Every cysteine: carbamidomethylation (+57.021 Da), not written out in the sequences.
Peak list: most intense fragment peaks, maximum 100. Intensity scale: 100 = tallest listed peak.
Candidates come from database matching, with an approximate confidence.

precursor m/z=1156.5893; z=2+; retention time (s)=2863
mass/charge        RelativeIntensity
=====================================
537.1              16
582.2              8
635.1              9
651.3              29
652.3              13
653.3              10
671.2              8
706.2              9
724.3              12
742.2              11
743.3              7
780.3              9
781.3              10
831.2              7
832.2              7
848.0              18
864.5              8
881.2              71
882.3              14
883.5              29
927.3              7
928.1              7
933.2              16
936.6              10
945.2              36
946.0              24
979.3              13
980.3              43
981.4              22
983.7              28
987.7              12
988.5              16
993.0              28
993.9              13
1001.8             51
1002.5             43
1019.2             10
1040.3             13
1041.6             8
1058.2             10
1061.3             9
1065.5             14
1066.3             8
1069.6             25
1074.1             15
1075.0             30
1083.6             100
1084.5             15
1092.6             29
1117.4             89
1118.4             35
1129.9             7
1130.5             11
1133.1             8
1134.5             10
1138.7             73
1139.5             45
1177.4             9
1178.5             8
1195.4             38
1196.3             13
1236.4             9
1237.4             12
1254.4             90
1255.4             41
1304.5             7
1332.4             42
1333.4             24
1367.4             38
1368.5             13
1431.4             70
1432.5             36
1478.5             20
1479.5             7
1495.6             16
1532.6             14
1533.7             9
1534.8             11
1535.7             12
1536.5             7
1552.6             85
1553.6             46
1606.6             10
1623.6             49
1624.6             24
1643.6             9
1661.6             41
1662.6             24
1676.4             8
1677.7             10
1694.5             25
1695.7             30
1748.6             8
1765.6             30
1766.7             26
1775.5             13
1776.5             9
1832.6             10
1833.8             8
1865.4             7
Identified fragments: y5 = 537.1; y6 = 651.3; y6 isotope = 652.3; b8-H2O = 671.2; b9-H2O = 742.2; y7 = 780.3; b17^2 = 831.2; y8 = 881.2; y8 isotope = 882.3; y17^2 = 883.5; b11-H2O = 927.3; b11 = 945.2; y9 = 980.3; y9 isotope = 981.4; b21^2 = 1001.8; b12-H2O = 1040.3; b12 = 1058.2; y21^2 = 1069.6; b22^2 = 1083.6; y10 = 1117.4; y10 isotope = 1118.4; b13-H2O = 1177.4; b13 = 1195.4; b13 isotope = 1196.3; y11-H2O = 1236.4; y11-NH3 = 1237.4; y11 = 1254.4; y11 isotope = 1255.4; a14 = 1304.5; b14 = 1332.4; b14 isotope = 1333.4; y12 = 1367.4; y12 isotope = 1368.5; b15 = 1431.4; b15 isotope = 1432.5; y13-NH3 = 1478.5; y13-NH3 isotope = 1479.5; y13 = 1495.6; b16 = 1532.6; b16 isotope = 1533.7; y14 = 1552.6; y14 isotope = 1553.6; y15-NH3 = 1606.6; y15 = 1623.6; y15 isotope = 1624.6; b17-H2O = 1643.6; b17 = 1661.6; b17 isotope = 1662.6; y16-NH3 = 1677.7; y16 = 1694.5; y16 isotope = 1695.7; y17-NH3 = 1748.6; y17 = 1765.6; y17 isotope = 1766.7; b19 = 1832.6
Peptide: SSTATVAAAGQIHHVTENGGLYK
Confidence: 99%
Molecular formula: C99H158N30O34
Error: +3.6 ppm
Cleavages seen: 17 of 22
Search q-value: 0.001
From protein: Serine palmitoyltransferase 2 (Sptlc2, P97363)
Organism: Mus musculus
Observed mass: 2311.164 Da

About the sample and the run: The sample derives from Mus musculus. Sample conditions: strain: TtT/GF; material: cultured cells; silac mix: vehicle (light) and SB431542 TGFβ receptor I inhibitor (heavy); fraction: fraction 15. Digestion protease: trypsin. Mass spectrometer: LTQ Orbitrap. Expect fragment mass errors of up to 0.5 m/z.